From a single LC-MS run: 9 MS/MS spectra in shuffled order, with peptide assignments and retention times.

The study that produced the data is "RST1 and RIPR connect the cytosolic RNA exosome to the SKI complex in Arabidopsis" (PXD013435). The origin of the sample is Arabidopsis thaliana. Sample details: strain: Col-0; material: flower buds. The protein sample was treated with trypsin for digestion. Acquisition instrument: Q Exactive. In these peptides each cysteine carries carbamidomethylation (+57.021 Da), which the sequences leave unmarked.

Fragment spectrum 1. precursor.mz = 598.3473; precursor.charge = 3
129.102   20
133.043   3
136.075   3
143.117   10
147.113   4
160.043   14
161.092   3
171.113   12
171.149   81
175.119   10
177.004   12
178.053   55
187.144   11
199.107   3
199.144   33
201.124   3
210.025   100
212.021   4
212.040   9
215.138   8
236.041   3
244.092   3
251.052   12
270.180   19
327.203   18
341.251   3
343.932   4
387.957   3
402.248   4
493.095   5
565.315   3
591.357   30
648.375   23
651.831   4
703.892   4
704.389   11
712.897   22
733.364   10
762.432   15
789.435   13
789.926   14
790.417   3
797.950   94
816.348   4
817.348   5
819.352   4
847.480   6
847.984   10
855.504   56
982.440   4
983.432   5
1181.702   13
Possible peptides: {"VVAVENPTKPVKEINR": "secure, 99%"}
Ions assigned: internal-VA-CO = 143.117, internal-VA = 171.113, a2+ = 171.149, y1+ = 175.119, internal-PT = 199.107, b2+ = 199.144, internal-EN = 244.092, b3+ = 270.180, internal-PTK = 327.203, y3+ = 402.248, y10++ = 591.357, y11++ = 648.375, y12-H2O++ = 703.892, y12-NH3++ = 704.389, y12++ = 712.897, y13++ = 762.432, y14-NH3++ = 789.435, y14++ = 797.950, y15++ = 847.480, y15++ iso1 = 847.984, y7+ = 855.504, y10+ = 1181.702
Elution time: 55.9 minutes

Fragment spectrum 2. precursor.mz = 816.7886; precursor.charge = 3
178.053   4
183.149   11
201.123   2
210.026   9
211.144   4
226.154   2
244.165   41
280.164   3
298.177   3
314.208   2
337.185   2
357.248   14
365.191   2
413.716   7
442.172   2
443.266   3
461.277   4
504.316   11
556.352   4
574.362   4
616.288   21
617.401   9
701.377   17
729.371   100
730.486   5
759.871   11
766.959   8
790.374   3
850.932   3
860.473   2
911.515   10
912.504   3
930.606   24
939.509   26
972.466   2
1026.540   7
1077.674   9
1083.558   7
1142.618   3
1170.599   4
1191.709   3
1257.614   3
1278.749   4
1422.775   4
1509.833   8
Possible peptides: {"RMQEALPISGSSNFLSILFLPK": "probable, 90%"}
Ions assigned: internal-LP-CO = 183.149, internal-IS = 201.123, internal-LP = 211.144, y2-H2O+ = 226.154, y2+ = 244.165, internal-PIS-H2O = 280.164, internal-PIS = 298.177, internal-LSI = 314.208, y3+ = 357.248, b6++ = 365.191, b7++ = 413.716, internal-FLSI = 461.277, y4+ = 504.316, b5+ = 616.288, y5+ = 617.401, a6+ = 701.377, b6+ = 729.371, y6+ = 730.486, b14++ = 759.871, b16-H2O++ = 850.932, y16++ = 860.473, a8+ = 911.515, y8+ = 930.606, b8+ = 939.509, b9+ = 1026.540, y9+ = 1077.674, b10+ = 1083.558, b21-H2O++ = 1142.618, b11+ = 1170.599, y10+ = 1191.709, b12+ = 1257.614, y11+ = 1278.749, y13+ = 1422.775, y14+ = 1509.833
Elution time: 140.2 minutes

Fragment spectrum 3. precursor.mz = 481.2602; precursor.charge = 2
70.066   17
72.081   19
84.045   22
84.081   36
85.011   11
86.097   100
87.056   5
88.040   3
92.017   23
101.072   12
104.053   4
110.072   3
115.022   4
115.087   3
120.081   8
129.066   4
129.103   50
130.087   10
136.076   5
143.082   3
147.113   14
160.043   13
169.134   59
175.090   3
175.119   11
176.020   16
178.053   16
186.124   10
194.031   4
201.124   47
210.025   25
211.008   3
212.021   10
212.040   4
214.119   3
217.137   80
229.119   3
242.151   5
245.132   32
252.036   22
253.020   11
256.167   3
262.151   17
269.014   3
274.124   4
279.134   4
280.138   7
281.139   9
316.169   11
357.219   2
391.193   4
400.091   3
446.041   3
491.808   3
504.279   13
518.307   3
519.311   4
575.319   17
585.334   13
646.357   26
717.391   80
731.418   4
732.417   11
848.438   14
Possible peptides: {"IMAAALESR": "secure, 99%"}
Ions assigned: Imm-E-H2O = 84.045, Imm-L/I = 86.097, Imm-M = 104.053, internal-AA-CO = 115.087, internal-AA = 143.082, y1+ = 175.119, internal-AAA = 214.119, a2+ = 217.137, b2+ = 245.132, internal-AAL = 256.167, y2+ = 262.151, internal-MAA = 274.124, b3+ = 316.169, y3+ = 391.193, y4+ = 504.279, y5+ = 575.319, y6+ = 646.357, y7+ = 717.391, y8+ = 848.438
Elution time: 62.3 minutes

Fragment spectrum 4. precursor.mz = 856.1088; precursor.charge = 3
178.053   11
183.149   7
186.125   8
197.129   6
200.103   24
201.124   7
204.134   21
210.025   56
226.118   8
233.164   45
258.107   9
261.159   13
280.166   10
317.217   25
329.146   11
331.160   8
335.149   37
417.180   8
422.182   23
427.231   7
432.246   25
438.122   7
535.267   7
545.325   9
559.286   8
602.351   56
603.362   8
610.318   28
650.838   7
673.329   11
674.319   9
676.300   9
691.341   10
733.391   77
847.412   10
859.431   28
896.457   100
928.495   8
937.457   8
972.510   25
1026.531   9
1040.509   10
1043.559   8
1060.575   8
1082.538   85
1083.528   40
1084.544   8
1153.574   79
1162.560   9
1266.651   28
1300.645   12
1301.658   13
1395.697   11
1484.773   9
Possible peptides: {"LFSGTANPALAQEIAWYMGLDLGK": "secure, 99%"}
Ions assigned: y2-H2O+ = 186.125, internal-AQ = 200.103, y2+ = 204.134, a2+ = 233.164, internal-QE = 258.107, b2+ = 261.159, y3+ = 317.217, internal-AQE = 329.146, internal-MGLD = 417.180, y4+ = 432.246, y5+ = 545.325, b6-H2O+ = 559.286, y6+ = 602.351, internal-PALAQE = 610.318, b7-H2O+ = 673.329, b7-NH3+ = 674.319, b7+ = 691.341, y7+ = 733.391, b9+ = 859.431, y8+ = 896.457, b10+ = 972.510, b11-NH3+ = 1026.531, b11+ = 1043.559, y9+ = 1082.538, y10+ = 1153.574, y11+ = 1266.651, b13+ = 1300.645, b13+ iso1 = 1301.658, y12+ = 1395.697, b15+ = 1484.773
Elution time: 142.3 minutes

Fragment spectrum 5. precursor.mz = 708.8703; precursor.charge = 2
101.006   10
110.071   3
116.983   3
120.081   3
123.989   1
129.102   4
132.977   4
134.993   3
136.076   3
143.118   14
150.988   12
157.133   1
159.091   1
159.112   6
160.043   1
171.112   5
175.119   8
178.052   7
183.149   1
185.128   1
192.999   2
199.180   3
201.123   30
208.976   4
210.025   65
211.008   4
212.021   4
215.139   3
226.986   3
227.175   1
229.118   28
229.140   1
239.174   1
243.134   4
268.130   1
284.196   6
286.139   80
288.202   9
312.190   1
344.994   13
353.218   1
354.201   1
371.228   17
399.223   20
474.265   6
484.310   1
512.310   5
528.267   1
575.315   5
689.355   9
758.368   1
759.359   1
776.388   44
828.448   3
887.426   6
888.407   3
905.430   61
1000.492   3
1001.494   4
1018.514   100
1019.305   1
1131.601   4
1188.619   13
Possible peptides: {"DLGILESNTGEIR": "secure, 99%"}
Ions assigned: internal-LG-CO = 143.118, internal-LG = 171.112, y1+ = 175.119, internal-IL-CO = 199.180, a2+ = 201.123, internal-LE-CO = 215.139, internal-IL = 227.175, b2+ = 229.118, internal-LE = 243.134, b3-H2O+ = 268.130, internal-LGI = 284.196, b3+ = 286.139, y2+ = 288.202, a4+ = 371.228, b4+ = 399.223, y4+ = 474.265, a5+ = 484.310, b5+ = 512.310, y5+ = 575.315, y6+ = 689.355, y7-NH3+ = 759.359, y7+ = 776.388, y8-H2O+ = 887.426, y8-NH3+ = 888.407, y8+ = 905.430, b10+ = 1000.492, y9-NH3+ = 1001.494, y9+ = 1018.514, y10+ = 1131.601, y11+ = 1188.619
Elution time: 108.2 minutes

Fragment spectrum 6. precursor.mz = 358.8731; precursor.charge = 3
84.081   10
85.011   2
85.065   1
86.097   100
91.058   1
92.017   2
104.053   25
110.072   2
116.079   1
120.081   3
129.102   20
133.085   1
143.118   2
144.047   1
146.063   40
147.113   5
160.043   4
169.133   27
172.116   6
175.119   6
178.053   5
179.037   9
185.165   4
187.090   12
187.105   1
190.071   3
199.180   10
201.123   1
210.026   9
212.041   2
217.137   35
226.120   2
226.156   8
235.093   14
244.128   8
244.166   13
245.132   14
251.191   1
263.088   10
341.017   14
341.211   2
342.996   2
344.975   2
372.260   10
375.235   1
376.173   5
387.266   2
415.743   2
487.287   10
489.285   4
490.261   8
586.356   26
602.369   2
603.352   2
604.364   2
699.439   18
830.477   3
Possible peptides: {"LMMIVDKPK": "secure, 99%"}
Ions assigned: Imm-K-NH3 = 84.081, Imm-L/I = 86.097, Imm-M = 104.053, y1-H2O+ = 129.102, y1+ = 147.113, a2+ = 217.137, y2-H2O+ = 226.156, internal-MM-CO = 235.093, internal-DK = 244.128, y2+ = 244.166, b2+ = 245.132, internal-MM = 263.088, y3+ = 372.260, b3+ = 376.173, y7++ = 415.743, y4+ = 487.287, y5+ = 586.356, y6+ = 699.439, y7+ = 830.477
Elution time: 65.1 minutes

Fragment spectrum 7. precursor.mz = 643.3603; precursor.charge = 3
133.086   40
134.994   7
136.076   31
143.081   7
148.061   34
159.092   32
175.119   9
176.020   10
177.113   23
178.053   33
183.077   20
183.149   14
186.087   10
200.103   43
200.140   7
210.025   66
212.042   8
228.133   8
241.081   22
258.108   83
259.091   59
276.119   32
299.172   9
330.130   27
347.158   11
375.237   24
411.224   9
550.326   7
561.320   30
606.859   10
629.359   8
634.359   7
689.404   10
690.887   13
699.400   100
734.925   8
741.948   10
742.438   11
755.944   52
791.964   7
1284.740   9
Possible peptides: {"KFVWKPLAEIANLAAQE": "secure, 99%"}
Ions assigned: internal-AA = 143.081, y1+ = 148.061, Imm-W = 159.092, internal-AN = 186.087, internal-AQ = 200.103, internal-NL-CO = 200.140, internal-NL = 228.133, y2-H2O+ = 258.108, y2-NH3+ = 259.091, y2+ = 276.119, internal-IAN = 299.172, y3-NH3+ = 330.130, y3+ = 347.158, b3+ = 375.237, internal-PLAE = 411.224, b9++ = 550.326, b4+ = 561.320, b10++ = 606.859, b5+ = 689.404, b12-NH3++ = 690.887, b12++ = 699.400, b13++ = 755.944
Elution time: 139.3 minutes

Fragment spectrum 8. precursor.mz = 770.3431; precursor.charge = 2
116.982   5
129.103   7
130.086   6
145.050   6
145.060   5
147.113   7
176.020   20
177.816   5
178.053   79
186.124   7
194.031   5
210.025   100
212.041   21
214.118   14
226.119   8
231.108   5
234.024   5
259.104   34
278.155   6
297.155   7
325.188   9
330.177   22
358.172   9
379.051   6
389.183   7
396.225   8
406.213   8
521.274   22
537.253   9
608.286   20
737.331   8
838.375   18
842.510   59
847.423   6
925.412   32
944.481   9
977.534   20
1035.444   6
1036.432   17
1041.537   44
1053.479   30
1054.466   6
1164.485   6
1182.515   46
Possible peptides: {"GSNVEQSTEAMQMK": "secure, 99%"}
Ions assigned: y1-H2O+ = 129.103, y1-NH3+ = 130.086, b2+ = 145.060, y1+ = 147.113, a3+ = 231.108, b3+ = 259.104, y2+ = 278.155, a4+ = 330.177, b4+ = 358.172, y3-NH3+ = 389.183, y3+ = 406.213, y4+ = 537.253, y5+ = 608.286, y6+ = 737.331, y7+ = 838.375, y8+ = 925.412, y9-NH3+ = 1036.432, y9+ = 1053.479, y10+ = 1182.515
Elution time: 62.5 minutes

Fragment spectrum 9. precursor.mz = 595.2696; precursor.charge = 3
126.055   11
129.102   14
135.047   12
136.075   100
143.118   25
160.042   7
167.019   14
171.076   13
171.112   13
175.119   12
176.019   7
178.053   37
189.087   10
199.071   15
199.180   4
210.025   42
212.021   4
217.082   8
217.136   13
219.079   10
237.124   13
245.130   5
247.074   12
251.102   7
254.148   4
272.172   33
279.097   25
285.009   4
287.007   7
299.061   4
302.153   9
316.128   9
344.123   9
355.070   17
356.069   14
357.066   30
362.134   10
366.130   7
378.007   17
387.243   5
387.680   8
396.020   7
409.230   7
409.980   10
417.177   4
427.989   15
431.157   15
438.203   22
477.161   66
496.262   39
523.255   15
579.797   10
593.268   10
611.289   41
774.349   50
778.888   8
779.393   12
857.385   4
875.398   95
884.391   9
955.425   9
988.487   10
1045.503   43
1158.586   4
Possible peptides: {"ESYDMLGITYDSHPR": "secure, 99%"}
Ions assigned: Imm-Y = 136.075, internal-LG-CO = 143.118, internal-LG = 171.112, y1+ = 175.119, a2+ = 189.087, b2-H2O+ = 199.071, b2+ = 217.082, internal-ML-CO = 217.136, internal-DM-CO = 219.079, internal-ML = 245.130, internal-DM = 247.074, internal-SY = 251.102, y2+ = 272.172, internal-YD = 279.097, internal-MLG = 302.153, b3-H2O+ = 362.134, internal-SYD = 366.130, y6++ = 387.680, y3+ = 409.230, internal-DMLG = 417.177, y7++ = 438.203, b4-H2O+ = 477.161, y4+ = 496.262, y9++ = 523.255, y10++ = 579.797, y5+ = 611.289, y6+ = 774.349, y7-H2O+ = 857.385, y7+ = 875.398, y8+ = 988.487, y9+ = 1045.503, y10+ = 1158.586
Elution time: 102.8 minutes